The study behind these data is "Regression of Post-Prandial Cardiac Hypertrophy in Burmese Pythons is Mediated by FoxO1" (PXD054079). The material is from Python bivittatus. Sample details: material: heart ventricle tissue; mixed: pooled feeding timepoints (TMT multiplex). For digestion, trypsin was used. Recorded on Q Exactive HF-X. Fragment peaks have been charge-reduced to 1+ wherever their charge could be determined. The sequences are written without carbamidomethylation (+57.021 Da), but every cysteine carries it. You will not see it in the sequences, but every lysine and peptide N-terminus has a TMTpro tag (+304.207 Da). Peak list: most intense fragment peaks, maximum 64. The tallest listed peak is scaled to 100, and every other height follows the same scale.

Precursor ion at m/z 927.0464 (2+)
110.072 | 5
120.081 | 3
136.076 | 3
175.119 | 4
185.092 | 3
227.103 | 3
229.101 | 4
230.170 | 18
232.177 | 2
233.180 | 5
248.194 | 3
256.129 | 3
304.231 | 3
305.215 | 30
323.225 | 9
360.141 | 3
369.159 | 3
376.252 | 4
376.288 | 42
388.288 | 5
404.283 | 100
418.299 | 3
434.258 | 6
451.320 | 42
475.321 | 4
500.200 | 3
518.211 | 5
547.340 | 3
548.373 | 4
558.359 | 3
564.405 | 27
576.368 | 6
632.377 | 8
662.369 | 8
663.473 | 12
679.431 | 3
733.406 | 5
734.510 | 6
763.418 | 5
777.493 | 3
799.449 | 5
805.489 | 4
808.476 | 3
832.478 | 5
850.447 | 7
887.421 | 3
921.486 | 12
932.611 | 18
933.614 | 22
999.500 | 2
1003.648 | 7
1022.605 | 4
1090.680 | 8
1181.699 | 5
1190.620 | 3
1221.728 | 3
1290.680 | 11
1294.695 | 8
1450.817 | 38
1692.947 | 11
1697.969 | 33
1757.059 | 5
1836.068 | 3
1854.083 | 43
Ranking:
1. VPMMSAPTAVLK (prob. 0.99)
PTMs: only the fixed ones | Calculated mass: 1852.0811 Da | Explained intensity: 51% | Protein: Pigment epithelium-derived factor (SERPINF1, A0A9F2REC2) | Location: 240-251
Matched peaks:
229.101 int. PM
256.129 int. SAP
305.215 cleaved tag
360.141 int. PMM
376.288 a1
404.283 b1
451.320 y1
518.211 int. PMMSA
564.405 y2
632.377 b3
663.473 y3
734.510 y4
763.418 b4
850.447 b5
921.486 b6
932.611 y6
1003.648 y7
1090.680 y8
1190.620 b9
1221.728 y9